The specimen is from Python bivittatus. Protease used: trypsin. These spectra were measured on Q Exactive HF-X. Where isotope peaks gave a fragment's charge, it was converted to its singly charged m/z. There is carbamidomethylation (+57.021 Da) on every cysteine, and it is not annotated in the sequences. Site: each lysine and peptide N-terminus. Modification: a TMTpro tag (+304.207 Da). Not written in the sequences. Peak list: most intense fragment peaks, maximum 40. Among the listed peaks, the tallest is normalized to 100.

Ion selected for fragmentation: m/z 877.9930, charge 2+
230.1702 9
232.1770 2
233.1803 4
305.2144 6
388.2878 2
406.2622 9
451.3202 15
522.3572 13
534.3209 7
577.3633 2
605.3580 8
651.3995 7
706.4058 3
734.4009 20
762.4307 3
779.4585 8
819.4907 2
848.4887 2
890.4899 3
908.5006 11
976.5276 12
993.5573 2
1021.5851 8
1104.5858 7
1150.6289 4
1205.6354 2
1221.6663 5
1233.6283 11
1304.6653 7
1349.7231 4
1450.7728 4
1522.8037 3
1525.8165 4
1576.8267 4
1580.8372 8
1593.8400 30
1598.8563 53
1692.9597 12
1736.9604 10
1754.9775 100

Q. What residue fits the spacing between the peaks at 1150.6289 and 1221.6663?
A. Observed 71.0374, residue mass 71.0371, matched to alanine (A).

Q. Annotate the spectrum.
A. 451.3202 = y(1) | 522.3572 = y(2) | 651.3995 = y(3) | 779.4585 = y(4) | 908.5006 = y(5) | 1021.5851 = y(6) | 1150.6289 = y(7) | 1221.6663 = y(8) | 1349.7231 = y(9) | 406.2622 = b(1) | 534.3209 = b(2) | 605.3580 = b(3) | 734.4009 = b(4) | 976.5276 = b(6) | 1104.5858 = b(7) | 1233.6283 = b(8) | 1304.6653 = b(9) | 762.4307 = y(4)-NH3 | 890.4899 = y(5)-H2O | 577.3633 = a(3) | 706.4058 = a(4) | 1205.6354 = a(8) | 1754.9775 = precursor | 305.2144 = whole tag

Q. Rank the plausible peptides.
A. TQAEIEQEAK
Assignment confidence: firm, 99%